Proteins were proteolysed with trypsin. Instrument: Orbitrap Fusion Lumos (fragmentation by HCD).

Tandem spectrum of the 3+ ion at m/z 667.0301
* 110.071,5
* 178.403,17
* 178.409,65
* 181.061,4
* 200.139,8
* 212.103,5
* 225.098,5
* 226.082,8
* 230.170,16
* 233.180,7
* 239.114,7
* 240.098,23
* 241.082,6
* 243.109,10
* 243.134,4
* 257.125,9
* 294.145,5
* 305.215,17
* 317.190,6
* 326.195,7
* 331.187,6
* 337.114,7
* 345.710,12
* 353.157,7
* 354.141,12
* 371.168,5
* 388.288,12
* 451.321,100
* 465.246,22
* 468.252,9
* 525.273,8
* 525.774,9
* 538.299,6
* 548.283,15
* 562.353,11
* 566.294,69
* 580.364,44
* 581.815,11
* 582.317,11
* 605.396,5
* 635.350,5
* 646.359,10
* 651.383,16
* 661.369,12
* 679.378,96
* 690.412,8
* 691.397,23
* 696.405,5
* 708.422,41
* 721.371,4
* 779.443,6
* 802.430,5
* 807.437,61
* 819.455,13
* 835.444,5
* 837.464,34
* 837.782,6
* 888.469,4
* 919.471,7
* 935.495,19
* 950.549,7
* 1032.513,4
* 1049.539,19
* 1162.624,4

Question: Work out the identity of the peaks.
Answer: y1 +K(+304.21) at 451.321; y2 +E at 580.364; y3 +Q at 708.422; y4 +E at 837.464; y5 +L at 950.549; b1 +(+304.21)-C(+57.02) at 465.246; b2 +T at 566.294; b3 +I at 679.378; b4 +Q at 807.437; b5 +Q at 935.495; b6 +N at 1049.539; b7 +L at 1162.624; y2-H2O at 562.353; y3-H2O at 690.412; y3-NH3 at 691.397; y3-H2O++ at 345.710; y4-H2O at 819.455; b2-H2O at 548.283; b3-H2O at 661.369; b6-NH3 at 1032.513; a2 at 538.299; a3 at 651.383; a4 at 779.443; internal QN at 243.109; internal LE at 243.134; internal QQ at 257.125; internal QQN at 371.168; cleaved tag at 305.215

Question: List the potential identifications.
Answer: (+304.21)-C(+57.02)TIQQNLEQEK(+304.21) (confidence 99%)

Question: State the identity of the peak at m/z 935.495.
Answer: Peak m/z 935.495 -> b5: the first 5 residues (CTIQQ), charge 1+.